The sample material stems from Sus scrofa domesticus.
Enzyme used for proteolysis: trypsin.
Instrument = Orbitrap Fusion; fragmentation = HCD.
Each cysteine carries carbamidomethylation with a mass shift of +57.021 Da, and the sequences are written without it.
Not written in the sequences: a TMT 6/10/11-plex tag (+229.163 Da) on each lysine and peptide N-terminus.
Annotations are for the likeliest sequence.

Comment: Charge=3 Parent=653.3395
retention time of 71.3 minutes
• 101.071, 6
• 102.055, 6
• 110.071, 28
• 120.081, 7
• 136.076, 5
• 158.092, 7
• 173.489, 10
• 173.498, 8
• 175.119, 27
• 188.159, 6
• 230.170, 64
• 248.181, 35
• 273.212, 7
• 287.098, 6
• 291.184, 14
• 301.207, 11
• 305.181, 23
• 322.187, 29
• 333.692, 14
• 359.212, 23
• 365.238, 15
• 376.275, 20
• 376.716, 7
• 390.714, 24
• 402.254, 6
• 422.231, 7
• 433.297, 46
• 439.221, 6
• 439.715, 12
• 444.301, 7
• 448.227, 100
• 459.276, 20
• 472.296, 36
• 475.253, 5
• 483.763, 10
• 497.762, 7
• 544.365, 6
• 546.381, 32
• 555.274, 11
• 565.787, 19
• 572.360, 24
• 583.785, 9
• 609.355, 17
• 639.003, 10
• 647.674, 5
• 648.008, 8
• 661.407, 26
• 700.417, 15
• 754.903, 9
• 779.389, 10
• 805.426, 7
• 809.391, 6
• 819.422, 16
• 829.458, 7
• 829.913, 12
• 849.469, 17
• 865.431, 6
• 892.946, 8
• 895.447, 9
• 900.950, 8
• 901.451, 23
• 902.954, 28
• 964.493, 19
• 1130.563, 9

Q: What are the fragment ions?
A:
y1 376.275
y2 433.297
y3 546.381
y4 661.407
y6 849.469
y7 964.493
b1 359.212
b2 472.296
b3 609.355
b3^2 305.181
b4^2 333.692
b5^2 390.714
b6 895.447
b6^2 448.227
b7^2 497.762
b8^2 555.274
b9^2 583.785
b6-H2O^2 439.221
b6-NH3^2 439.715
a2 444.301
internal GND 287.098
immonium E 102.055
immonium H 110.071
cleaved tag 230.170

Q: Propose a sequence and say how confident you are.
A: EIHGNDVDGMDLGK (prob. 99%)

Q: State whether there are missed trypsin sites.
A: None.

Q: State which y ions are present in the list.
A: y1, y2, y3, y4, y6 and y7.

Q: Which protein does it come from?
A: Myozenin 2 (A0A4X1V397), residues 21 to 34; number of other genes with the same peptide: 1.